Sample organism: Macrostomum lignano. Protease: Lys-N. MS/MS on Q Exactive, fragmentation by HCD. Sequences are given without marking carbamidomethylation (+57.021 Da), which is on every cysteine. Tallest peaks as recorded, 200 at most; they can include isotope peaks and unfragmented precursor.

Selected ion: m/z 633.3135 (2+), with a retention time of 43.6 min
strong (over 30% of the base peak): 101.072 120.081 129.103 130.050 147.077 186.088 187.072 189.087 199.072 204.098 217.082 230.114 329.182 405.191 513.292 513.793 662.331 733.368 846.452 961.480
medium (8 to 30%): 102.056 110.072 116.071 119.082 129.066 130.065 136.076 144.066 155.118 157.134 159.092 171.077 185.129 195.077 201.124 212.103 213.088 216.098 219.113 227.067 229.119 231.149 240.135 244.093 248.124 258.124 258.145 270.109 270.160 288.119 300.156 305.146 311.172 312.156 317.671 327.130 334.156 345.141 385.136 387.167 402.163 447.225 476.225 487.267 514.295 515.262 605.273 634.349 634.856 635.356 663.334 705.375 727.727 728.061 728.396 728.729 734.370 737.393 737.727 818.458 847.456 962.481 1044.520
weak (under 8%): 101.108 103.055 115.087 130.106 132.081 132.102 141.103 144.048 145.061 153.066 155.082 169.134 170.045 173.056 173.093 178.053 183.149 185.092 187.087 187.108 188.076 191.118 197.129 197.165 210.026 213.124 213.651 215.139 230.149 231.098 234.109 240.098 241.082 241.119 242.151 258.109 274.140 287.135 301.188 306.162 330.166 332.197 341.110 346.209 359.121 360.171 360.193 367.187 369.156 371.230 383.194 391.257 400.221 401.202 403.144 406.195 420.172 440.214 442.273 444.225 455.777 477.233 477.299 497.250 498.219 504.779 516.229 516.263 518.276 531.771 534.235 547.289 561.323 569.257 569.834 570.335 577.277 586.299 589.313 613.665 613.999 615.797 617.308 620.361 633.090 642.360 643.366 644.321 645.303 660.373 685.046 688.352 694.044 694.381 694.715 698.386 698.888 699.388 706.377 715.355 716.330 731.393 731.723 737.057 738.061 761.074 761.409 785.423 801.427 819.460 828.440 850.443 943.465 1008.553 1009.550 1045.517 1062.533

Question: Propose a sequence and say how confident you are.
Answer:
  KEAWFAIDTQG	near certain

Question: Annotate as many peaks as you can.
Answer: y2 (204.098); y3 (305.146); y4 (420.172); b2 (258.145); b3 (329.182); b4 (515.262); b5 (662.331); b6 (733.368); b6++ (367.187); b7 (846.452); b8 (961.480); b9 (1062.533); b9++ (531.771); y2-H2O (186.088); y2-NH3 (187.072); y3-H2O (287.135); y3-NH3 (288.119); y4-H2O (402.163); y4-NH3 (403.144); y5-NH3 (516.229); b2-H2O (240.135); b2-NH3 (241.119); b3-H2O (311.172); b3-NH3 (312.156); b4-H2O (497.250); b5-H2O (644.321); b5-NH3 (645.303); b6-H2O (715.355); b7-H2O (828.440); b8-H2O (943.465); b9-H2O (1044.520); a1 (101.108); a2 (230.149); a3 (301.188); a4 (487.267); a6 (705.375); a7 (818.458); int AID (300.156); int DTQ-H2O (327.130); int IDT (330.166); int FAI (332.197); int DTQ (345.141); int EAW-H2O (369.156); int EAW (387.167); int AIDT (401.202); int AWF (405.191); int FAID (447.225); int WFAI (518.276); int EAWF (534.235); Imm-Q (101.072); Imm-E (102.056); Imm-F (120.081); Imm-W (159.092); y2-NH3 isotope (188.076); int AWF isotope (406.195); b4 isotope (516.263); b5 isotope (663.334); a6 isotope (706.377); b6 isotope (734.370); a7 isotope (819.460); b7 isotope (847.456); b8 isotope (962.481); b9-H2O isotope (1045.517)

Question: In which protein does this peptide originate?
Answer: EF-hand domain-containing protein (A0A1I8HJC6), residues 5 to 15 (shared; other genes: 1).

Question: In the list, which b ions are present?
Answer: b2, b3, b4, b5, b6, b7, b8 and b9.

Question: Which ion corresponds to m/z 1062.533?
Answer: Assignment for m/z 1062.533: b9, i.e. the first 9 residues (KEAWFAIDT), charge 1+.

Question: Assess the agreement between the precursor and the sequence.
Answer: The error is +2.9 ppm, given a calculated m/z of 633.3117.